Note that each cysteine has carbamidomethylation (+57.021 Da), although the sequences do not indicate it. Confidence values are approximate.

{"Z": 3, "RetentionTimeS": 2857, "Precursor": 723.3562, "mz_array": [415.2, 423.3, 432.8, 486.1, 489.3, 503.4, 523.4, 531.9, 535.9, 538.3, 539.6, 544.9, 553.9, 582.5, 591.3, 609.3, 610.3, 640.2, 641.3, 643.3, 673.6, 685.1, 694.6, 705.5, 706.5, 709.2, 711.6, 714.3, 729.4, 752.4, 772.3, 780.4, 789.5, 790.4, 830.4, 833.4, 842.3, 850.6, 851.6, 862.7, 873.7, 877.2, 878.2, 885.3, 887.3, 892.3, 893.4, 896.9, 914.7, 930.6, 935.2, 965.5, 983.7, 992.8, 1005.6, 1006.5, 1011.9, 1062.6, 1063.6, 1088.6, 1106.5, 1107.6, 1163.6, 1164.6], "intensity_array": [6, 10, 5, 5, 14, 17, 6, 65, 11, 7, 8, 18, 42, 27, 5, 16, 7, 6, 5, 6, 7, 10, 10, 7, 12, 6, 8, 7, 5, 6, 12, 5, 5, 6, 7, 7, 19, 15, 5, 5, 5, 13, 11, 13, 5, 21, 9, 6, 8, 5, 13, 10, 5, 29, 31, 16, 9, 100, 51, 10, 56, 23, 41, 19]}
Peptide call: SPDDASRYITPDQLADLYK, confident
Molecular formula: C95H146N24O34
Theoretical neutral mass: 2167.0433 Da
Precursor error: +1.6 ppm
Explained intensity: 75%
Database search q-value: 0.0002
Precursor neutral mass: 2167.047 Da
Order taken from the database: S6-R7, Q13-L14, L17-Y18
Fragment matches: b4+ (415.2); y3+ (423.3); b5+ (486.1); b9++ (503.4); y9++ (531.9); y4+ (538.3); b10-H2O++ (544.9); b10++ (553.9); y10++ (582.5); y5-H2O+ (591.3); y5+ (609.3); y5+ M+1 (610.3); y18+++ (694.6); b7+ (729.4); b14++ (780.4); y14++ (842.3); y7+ (850.6); y7+ M+1 (851.6); b8+ (892.3); b8+ M+1 (893.4); y16++ (935.2); y8+ (965.5); y17++ (992.8); b9+ (1005.6); b9+ M+1 (1006.5); b18++ (1011.9); y9+ (1062.6); y9+ M+1 (1063.6); b10-H2O+ (1088.6); b10+ (1106.5); b10+ M+1 (1107.6); y10+ (1163.6); y10+ M+1 (1164.6)

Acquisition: The specimen is from Rattus norvegicus. The enzyme used for digestion was trypsin. Source instrument: LTQ Orbitrap Velos. Fragment m/z values are accurate only to about 0.5.